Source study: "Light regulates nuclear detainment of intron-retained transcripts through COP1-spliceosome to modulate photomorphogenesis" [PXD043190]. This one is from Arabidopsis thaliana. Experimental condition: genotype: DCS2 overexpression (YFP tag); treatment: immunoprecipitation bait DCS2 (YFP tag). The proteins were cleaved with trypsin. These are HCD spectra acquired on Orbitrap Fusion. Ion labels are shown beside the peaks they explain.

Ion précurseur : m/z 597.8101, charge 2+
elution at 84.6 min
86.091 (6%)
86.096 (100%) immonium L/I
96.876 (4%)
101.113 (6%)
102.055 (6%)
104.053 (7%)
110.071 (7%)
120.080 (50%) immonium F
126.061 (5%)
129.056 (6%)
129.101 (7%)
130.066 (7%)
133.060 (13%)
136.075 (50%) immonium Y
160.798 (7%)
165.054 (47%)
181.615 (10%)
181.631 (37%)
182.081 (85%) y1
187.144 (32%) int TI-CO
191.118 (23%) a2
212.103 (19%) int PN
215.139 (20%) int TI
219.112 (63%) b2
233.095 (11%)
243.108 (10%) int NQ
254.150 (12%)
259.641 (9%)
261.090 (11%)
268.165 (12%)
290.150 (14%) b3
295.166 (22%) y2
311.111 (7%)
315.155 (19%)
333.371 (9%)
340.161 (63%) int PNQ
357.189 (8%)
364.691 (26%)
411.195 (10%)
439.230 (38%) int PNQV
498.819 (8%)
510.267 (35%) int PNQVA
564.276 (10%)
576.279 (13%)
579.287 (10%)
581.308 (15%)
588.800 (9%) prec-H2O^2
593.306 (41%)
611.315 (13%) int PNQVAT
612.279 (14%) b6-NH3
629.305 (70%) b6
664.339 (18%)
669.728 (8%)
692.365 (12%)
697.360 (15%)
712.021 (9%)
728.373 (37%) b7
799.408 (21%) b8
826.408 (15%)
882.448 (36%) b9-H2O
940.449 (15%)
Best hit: FAAPNQVATIY 0.99
Modifications: none; Chemical formula: C56H83N13O16; Explained intensity: 62%; Cleavages seen: 7 of 10; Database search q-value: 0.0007